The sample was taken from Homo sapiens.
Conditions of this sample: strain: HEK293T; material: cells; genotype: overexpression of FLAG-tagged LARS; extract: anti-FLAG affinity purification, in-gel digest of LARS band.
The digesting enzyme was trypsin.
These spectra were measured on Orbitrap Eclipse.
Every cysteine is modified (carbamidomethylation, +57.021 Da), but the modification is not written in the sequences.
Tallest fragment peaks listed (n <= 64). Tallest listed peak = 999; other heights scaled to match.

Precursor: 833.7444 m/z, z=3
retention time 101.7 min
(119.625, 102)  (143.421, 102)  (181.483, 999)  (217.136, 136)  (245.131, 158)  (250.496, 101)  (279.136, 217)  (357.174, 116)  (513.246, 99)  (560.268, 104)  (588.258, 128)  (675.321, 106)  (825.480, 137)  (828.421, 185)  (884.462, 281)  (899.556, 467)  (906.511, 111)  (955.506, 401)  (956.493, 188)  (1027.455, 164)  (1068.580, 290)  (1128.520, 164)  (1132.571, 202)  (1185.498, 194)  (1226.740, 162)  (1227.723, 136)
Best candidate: LMLQNDEPEDFVIATGEVHSVR (confidence 90%)
Modified residues: none
Molecular formula: C108H171N29O37S
Monoisotopic mass: 2498.2111 Da
Error: +0.1 ppm
Explained intensity: 30%
Bonds covered: 6 of 21
Species: Homo sapiens
Observed mass: 2498.211 Da
Peak identities:
(119.625, 102)[unknown]  (143.421, 102)[unknown]  (181.483, 999)[unknown]  (217.136, 136)[a2]  (245.131, 158)[b2]  (250.496, 101)[unknown]  (279.136, 217)[unknown]  (357.174, 116)[unknown]  (513.246, 99)[unknown]  (560.268, 104)[unknown]  (588.258, 128)[unknown]  (675.321, 106)[unknown]  (825.480, 137)[unknown]  (828.421, 185)[y15++]  (884.462, 281)[y8]  (899.556, 467)[unknown]  (906.511, 111)[unknown]  (955.506, 401)[y9]  (956.493, 188)[unknown]  (1027.455, 164)[unknown]  (1068.580, 290)[y10]  (1128.520, 164)[unknown]  (1132.571, 202)[unknown]  (1185.498, 194)[b10]  (1226.740, 162)[unknown]  (1227.723, 136)[unknown]